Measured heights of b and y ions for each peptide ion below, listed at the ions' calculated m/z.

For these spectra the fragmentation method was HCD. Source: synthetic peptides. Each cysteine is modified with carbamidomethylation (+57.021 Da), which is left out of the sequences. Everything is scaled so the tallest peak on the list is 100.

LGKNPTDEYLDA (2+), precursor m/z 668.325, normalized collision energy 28
-----
171.1128;8.0 (b2)
205.0819;100.0 (y2)
299.2078;12.0 (b3)
318.1660;29.0 (y3)
363.6927;3.0 (b7 2+)
413.2507;54.0 (b4)
428.2140;17.0 (b8 2+)
481.2293;11.0 (y4)
509.7456;58.0 (b9 2+)
566.2877;29.0 (b10 2+)
611.3511;13.0 (b6)
623.8011;75.0 (b11 2+)
725.2988;2.0 (y6)
726.3781;18.0 (b7)
855.4207;51.0 (b8)
923.3993;14.0 (y8)
1018.4840;95.0 (b9)
1037.4421;3.0 (y9)
1131.5681;47.0 (b10)
1165.5371;4.0 (y10)
1222.5586;8.0 (y11)
1246.5950;3.0 (b11)
-----

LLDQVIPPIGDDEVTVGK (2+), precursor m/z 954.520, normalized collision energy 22
-----
204.1343;3.0 (y2)
342.2024;1.0 (b3)
404.2504;1.0 (y4)
470.2609;3.0 (b4)
569.3293;25.0 (b5)
613.8168;4.0 (y12 2+)
682.4134;35.0 (b6)
919.4367;5.0 (y9)
989.6030;3.0 (b9)
1129.5735;2.0 (y11)
1226.6263;100.0 (y12)
1339.7103;13.0 (y13)
1438.7788;2.0 (y14)
1704.9054;1.0 (b16)
-----

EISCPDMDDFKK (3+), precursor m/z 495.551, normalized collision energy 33
-----
147.1128;20.0 (y1)
211.6417;3.0 (y3 2+)
243.1339;5.0 (b2)
269.1552;2.0 (y4 2+)
275.2078;8.0 (y2)
326.6687;1.0 (y5 2+)
392.1889;5.0 (y6 2+)
422.2762;17.0 (y3)
449.7024;3.0 (y7 2+)
490.1966;1.0 (b4)
498.2288;100.0 (y8 2+)
537.3031;11.0 (y4)
578.2441;12.0 (y9 2+)
621.7601;4.0 (y10 2+)
652.3301;18.0 (y5)
783.3705;26.0 (y6)
898.3975;26.0 (y7)
995.4503;64.0 (y8)
-----

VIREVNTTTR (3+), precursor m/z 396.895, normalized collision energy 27
-----
175.1190;15.0 (y1)
189.1108;2.0 (y3 2+)
213.1598;10.0 (b2)
239.6346;4.0 (y4 2+)
249.6554;9.0 (b4 2+)
276.1666;43.0 (y2)
299.1896;3.0 (b5 2+)
356.2110;5.0 (b6 2+)
369.2609;5.0 (b3)
377.2143;66.0 (y3)
406.7349;2.0 (b7 2+)
478.2620;61.0 (y4)
488.7621;89.0 (y8 2+)
498.3035;34.0 (b4)
545.3042;100.0 (y9 2+)
592.3049;32.0 (y5)
597.3719;40.0 (b5)
691.3734;2.0 (y6)
711.4148;35.0 (b6)
812.4625;3.0 (b7)
820.4159;3.0 (y7)
-----

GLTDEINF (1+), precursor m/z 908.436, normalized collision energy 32
-----
171.1128;54.0 (b2)
272.1605;53.0 (b3)
280.1292;57.0 (y2)
387.1874;42.0 (b4)
516.2300;100.0 (b5)
629.3141;24.0 (b6)
-----

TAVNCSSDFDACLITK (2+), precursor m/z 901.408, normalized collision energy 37
-----
147.1128;20.0 (y1)
173.0921;100.0 (b2)
248.1605;48.0 (y2)
272.1605;20.0 (b3)
361.2445;28.0 (y3)
386.2034;9.0 (b4)
474.3286;9.0 (y4)
634.3593;19.0 (y5)
705.3964;30.0 (y6)
820.4233;17.0 (y7)
967.4918;15.0 (y8)
1082.5187;9.0 (y9)
1169.5507;20.0 (y10)
1256.5828;25.0 (y11)
1416.6134;9.0 (y12)
1530.6562;5.0 (y13)
-----

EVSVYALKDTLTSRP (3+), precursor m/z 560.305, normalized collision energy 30
-----
229.1183;25.3 (b2)
316.1503;4.2 (b3)
415.2187;1.4 (b4)
551.3168;29.6 (y10 2+)
632.8484;100.0 (y11 2+)
682.3826;18.3 (y12 2+)
725.8986;98.6 (y13 2+)
775.4329;2.8 (y14 2+)
1101.6262;5.6 (y10)
1264.6896;2.8 (y11)
-----

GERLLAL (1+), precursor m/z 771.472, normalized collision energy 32
-----
132.1019;2.8 (y1)
187.0713;22.2 (b2)
203.1390;8.3 (y2)
343.1725;100.0 (b3)
429.3072;5.6 (y4)
456.2565;27.8 (b4)
569.3406;36.1 (b5)
585.4083;77.8 (y5)
640.3777;72.2 (b6)
-----

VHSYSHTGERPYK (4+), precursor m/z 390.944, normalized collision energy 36
-----
147.1128;36.0 (y1)
237.1346;79.0 (b2)
310.1761;17.0 (y2)
324.1666;17.0 (b3)
329.8384;3.0 (y8 3+)
358.8491;3.0 (y9 3+)
375.2007;23.0 (y6 2+)
407.2289;27.0 (y3)
417.8670;11.0 (b11 3+)
425.7245;22.0 (y7 2+)
442.2142;8.0 (y11 3+)
494.2540;14.0 (y8 2+)
537.7700;9.0 (y9 2+)
563.3300;20.0 (y4)
692.3726;16.0 (y5)
749.3940;100.0 (y6)
850.4418;88.0 (y7)
987.5007;3.0 (y8)
-----

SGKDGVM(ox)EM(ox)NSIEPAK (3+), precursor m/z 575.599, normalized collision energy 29
-----
145.0608;5.0 (b2)
147.1128;18.0 (y1)
218.1499;9.0 (y2)
273.1557;5.0 (b3)
315.2027;100.0 (y3)
346.1576;12.0 (b7 2+)
388.1827;10.0 (b4)
410.6789;14.0 (b8 2+)
444.2453;21.0 (y4)
445.2041;5.0 (b5)
453.2235;4.0 (y8 2+)
484.1966;6.0 (b9 2+)
544.2725;39.0 (b6)
557.3293;25.0 (y5)
584.7341;8.0 (b11 2+)
591.2625;5.0 (y10 2+)
644.3614;29.0 (y6)
691.3079;13.0 (b7)
758.4043;41.0 (y7)
790.8683;2.0 (y14 2+)
819.3791;4.0 (y15 2+)
820.3505;13.0 (b8)
905.4397;9.0 (y8)
967.3859;3.0 (b9)
1034.4823;9.0 (y9)
1168.4609;1.0 (b11)
-----